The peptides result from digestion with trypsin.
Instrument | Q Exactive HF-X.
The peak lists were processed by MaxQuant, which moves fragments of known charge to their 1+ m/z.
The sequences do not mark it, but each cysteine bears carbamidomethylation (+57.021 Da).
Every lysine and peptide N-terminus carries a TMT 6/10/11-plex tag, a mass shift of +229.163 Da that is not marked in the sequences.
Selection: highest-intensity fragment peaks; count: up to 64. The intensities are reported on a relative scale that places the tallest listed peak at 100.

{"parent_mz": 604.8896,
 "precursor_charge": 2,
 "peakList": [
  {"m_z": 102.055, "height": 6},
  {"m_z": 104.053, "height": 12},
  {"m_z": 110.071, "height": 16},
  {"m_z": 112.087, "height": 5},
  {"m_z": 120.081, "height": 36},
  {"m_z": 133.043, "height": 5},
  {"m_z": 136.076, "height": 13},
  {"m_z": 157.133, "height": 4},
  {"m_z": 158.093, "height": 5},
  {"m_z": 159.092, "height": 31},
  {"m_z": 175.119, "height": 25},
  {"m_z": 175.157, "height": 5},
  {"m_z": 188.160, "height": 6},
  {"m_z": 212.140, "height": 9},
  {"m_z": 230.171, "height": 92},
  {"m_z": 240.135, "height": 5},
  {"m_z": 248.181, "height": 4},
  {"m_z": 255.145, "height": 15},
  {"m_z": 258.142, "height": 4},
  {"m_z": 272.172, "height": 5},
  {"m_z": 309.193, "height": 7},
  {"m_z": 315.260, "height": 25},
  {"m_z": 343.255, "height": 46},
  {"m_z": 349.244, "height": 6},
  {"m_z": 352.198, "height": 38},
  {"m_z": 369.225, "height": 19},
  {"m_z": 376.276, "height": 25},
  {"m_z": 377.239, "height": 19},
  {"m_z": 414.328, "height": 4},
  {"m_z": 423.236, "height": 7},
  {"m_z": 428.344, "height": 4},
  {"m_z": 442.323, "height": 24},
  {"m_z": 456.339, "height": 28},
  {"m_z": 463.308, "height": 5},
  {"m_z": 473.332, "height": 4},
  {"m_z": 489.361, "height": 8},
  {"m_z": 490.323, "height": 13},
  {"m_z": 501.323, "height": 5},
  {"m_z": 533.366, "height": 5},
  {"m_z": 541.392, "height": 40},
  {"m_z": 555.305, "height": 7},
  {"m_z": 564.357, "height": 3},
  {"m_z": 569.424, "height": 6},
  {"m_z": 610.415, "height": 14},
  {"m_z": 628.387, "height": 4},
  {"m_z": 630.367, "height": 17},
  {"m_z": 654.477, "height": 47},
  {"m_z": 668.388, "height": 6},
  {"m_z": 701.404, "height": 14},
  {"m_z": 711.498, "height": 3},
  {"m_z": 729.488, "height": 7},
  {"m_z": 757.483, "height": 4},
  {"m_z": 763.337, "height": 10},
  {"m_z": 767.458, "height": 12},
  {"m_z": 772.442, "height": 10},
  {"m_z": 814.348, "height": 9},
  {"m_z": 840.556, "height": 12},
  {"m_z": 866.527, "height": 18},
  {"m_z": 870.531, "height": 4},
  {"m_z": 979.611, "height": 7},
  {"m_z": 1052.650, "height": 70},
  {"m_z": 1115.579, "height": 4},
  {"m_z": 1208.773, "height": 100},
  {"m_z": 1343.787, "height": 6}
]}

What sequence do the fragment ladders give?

Precursor: m/z 604.8896; charge: 2+; neutral mass: 1207.765 Da.

Beginning at water plus a proton (19.018), read the y ions from the C-terminus:
y1 175.119: +156.101 = R
y2 272.172: +97.053 = P
y3 369.225: +97.053 = P
y4 555.305: +186.080 = W
y5 668.388: +113.083 = L/I
y6 767.458: +99.070 = V
y7 866.527: +99.069 = V
MH+ exceeds the last y ion by 342.24, corresponding to L/I with the terminal +229.16

Here is the b series, read from the N-terminus and starting from a proton (1.007):
b1 343.255: +342.248 = L/I with the terminal +229.16
b2 442.323: +99.068 = V
b3 541.392: +99.069 = V
b4 654.477: +113.085 = L/I
b5 840.556: +186.079 = W
From the last b ion to the whole peptide (MH+ - H2O): 350.21 = a gap of unknown composition

We match the spectrum to LVVIWPPR, calculated mass 1207.764 Da. Telling L from I takes more than these masses.

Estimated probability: 99%
Annotation: 1208.773 is parent, 230.171 is tag ion, 654.477 is b4, 343.255 is b1, 541.392 is b3, 352.198 is y3-NH3, 159.092 is imm. W, 315.260 is a1, 175.119 is y1, 442.323 is b2, 369.225 is y3, 866.527 is y7, 255.145 is y2-NH3, 840.556 is b5, 767.458 is y6, 555.305 is y4, 668.388 is y5, 112.087 is imm. R-NH3, 158.093 is y1-NH3, 272.172 is y2, 414.328 is a2